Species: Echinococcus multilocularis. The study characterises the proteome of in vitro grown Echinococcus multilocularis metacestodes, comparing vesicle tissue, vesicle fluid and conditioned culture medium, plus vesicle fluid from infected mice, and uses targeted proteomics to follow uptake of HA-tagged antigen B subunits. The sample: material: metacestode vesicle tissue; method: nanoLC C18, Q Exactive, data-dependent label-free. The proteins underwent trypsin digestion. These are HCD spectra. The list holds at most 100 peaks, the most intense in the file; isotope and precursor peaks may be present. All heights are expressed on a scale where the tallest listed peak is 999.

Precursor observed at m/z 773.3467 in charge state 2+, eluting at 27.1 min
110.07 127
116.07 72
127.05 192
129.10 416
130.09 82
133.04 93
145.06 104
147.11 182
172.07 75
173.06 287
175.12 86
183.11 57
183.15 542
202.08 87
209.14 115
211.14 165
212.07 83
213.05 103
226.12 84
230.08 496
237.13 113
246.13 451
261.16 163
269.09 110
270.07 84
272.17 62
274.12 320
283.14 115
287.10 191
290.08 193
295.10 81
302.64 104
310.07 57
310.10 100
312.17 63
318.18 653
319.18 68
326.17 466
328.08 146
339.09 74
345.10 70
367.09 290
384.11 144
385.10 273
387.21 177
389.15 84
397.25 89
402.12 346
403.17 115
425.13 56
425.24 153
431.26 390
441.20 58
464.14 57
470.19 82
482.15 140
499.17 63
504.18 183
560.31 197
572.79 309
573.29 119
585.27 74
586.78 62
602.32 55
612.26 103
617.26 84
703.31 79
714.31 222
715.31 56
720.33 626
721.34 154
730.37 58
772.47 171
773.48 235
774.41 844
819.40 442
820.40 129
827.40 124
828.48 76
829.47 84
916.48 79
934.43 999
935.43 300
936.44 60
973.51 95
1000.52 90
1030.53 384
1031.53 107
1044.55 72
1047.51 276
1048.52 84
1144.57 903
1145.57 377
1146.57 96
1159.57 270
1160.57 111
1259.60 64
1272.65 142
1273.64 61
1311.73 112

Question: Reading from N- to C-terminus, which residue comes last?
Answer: That is lysine (K).

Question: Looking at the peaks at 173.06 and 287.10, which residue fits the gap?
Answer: Delta = 114.04; match: asparagine (N) (residue mass 114.04).

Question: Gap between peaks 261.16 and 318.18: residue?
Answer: They sit 57.02 apart, and that matches glycine (G) (residue mass 57.02).

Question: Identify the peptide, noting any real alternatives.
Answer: GDNDPIDVC(+57.02)EIGNK [99%]

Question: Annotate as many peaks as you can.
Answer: 147.11 y1 | 261.16 y2 | 318.18 y3 | 431.26 y4 | 560.31 y5 | 720.33 y6 | 819.40 y7 | 934.43 y8 | 1047.51 y9 | 1144.57 y10 | 572.79 y10++ | 1259.60 y11 | 173.06 b2 | 287.10 b3 | 402.12 b4 | 499.17 b5 | 612.26 b6 | 129.10 y1-H2O | 130.09 y1-NH3 | 703.31 y6-NH3 | 269.09 b3-H2O | 270.07 b3-NH3 | 384.11 b4-H2O | 385.10 b4-NH3 | 482.15 b5-NH3 | 145.06 a2 | 172.07 int(GN) | 183.15 int(PI-CO) | 202.08 int(DN-CO) | 211.14 int(PI) | 230.08 int(DN) | 290.08 int(C(+57.02)E) | 326.17 int(DPI) | 345.10 int(DND) | 389.15 int(VC(+57.02)E) | 425.24 int(PIDV) | 441.20 int(DPID) | 504.18 int(DVC(+57.02)E) | 585.27 int(PIDVC(+57.02)) | 714.31 int(PIDVC(+57.02)E) | 133.04 immonium C(cam) | 319.18 y3 isotope | 573.29 y10++ isotope | 715.31 int(PIDVC(+57.02)E) isotope | 721.34 y6 isotope | 820.40 y7 isotope | 935.43 y8 isotope | 936.44 y8 2nd isotope | 1048.52 y9 isotope | 1145.57 y10 isotope | 1146.57 y10 2nd isotope

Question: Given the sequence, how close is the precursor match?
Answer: The calculated m/z comes out at 773.3461, for an error of +0.8 ppm.

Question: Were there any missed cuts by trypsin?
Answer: Zero.